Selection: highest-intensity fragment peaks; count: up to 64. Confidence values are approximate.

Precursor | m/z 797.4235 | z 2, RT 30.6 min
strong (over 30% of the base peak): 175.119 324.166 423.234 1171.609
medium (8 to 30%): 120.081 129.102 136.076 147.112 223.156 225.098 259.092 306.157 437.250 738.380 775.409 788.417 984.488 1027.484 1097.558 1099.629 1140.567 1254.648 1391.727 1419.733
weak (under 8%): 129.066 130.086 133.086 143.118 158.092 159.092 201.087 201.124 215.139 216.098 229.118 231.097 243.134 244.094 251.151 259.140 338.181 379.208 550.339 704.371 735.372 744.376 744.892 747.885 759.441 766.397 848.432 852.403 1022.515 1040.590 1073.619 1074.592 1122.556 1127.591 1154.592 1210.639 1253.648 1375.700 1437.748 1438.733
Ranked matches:
* VSHLLGINVTDFTR with a sodium ion in place of a proton (+21.982 Da) (unlocalised), probable
Assignments: y1 = 175.119, y3 = 423.234, y12²⁺ = 704.371, y13²⁺ = 747.885, b3 = 324.166, b4 = 437.250, b5 = 550.339, b11 = 1171.609, b13 = 1419.733, y1-NH3 = 158.092, y2-NH3 = 259.140, y9-NH3 = 1027.484, y10-NH3 = 1140.567, y11-NH3 = 1253.648, b3-H2O = 306.157, a13 = 1391.727, parent-H2O²⁺ = 788.417, internal VT = 201.124, internal HL-CO = 223.156, internal SH = 225.098, internal HL = 251.151, internal SHL = 338.181, immonium F = 120.081, y11-NH3 M+1 = 1254.648

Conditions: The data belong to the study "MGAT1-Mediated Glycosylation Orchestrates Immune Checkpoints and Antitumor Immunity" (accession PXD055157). Organism: Homo sapiens. Conditions of this sample: strain: MDA-MB-468; material: cell lysate; extract: anti-Flag immunopurification, on-bead digest. Digestion protease: trypsin. Spectra from Q Exactive Plus, fragmentation method HCD.